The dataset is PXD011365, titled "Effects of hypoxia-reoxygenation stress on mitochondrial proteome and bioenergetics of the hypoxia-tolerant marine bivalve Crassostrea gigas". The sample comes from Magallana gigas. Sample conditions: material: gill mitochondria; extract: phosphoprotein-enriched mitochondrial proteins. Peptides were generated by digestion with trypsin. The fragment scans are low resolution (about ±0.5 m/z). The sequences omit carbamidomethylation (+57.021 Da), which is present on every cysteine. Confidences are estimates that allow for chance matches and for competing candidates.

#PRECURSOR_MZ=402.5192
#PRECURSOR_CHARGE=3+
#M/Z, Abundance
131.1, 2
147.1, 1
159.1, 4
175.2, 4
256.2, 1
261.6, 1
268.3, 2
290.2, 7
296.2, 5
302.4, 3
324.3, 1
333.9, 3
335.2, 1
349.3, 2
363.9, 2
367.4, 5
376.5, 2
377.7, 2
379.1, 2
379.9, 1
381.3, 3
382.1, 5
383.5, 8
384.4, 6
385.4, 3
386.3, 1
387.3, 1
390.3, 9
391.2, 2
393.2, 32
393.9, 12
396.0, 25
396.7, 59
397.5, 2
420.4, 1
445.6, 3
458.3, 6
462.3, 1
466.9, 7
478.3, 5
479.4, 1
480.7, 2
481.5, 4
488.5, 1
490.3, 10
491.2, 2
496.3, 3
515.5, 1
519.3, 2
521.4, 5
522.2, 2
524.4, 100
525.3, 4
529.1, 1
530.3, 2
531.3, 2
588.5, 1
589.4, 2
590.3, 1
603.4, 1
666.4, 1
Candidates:
- GTDEHFGISDK	firm, 99%
Theoretical neutral mass: 1204.5360 Da
Error: -0.2 ppm
Precursor neutral mass: 1204.536 Da
Annotation: b2 = 159.1; y6++ = 333.9; y3 = 349.3; y10+++ = 383.5; y7-H2O++ = 393.2; prec-H2O+++ = 396.7; y8++ = 466.9; y5 = 519.3; y9++ = 524.4; b10++ = 530.3